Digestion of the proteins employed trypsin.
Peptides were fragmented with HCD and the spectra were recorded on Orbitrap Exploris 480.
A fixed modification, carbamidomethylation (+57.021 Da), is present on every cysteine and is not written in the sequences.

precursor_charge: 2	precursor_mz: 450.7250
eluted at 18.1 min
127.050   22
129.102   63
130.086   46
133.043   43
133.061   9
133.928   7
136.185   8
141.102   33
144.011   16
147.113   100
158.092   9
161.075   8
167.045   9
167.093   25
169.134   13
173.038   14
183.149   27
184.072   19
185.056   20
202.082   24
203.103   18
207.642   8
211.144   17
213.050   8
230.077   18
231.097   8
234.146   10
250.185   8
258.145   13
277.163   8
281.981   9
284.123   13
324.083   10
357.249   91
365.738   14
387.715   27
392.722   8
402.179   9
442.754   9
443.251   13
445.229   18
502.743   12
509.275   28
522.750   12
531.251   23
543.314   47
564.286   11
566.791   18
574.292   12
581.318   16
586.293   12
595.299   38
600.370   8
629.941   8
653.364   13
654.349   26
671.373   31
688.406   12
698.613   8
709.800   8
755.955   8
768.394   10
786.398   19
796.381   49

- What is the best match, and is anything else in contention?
  NDQGEPIK
Reliability: 98%
Could also be: none found

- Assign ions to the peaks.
  y1-18 129.102
y1-17 130.086
y1 147.113
a2 202.082
b2-17 213.050
b2 230.077
GEP internal 284.123
y3 357.249
y5 543.314
y6-18 653.364
y6-17 654.349
y6 671.373
y7-18 768.394
y7 786.398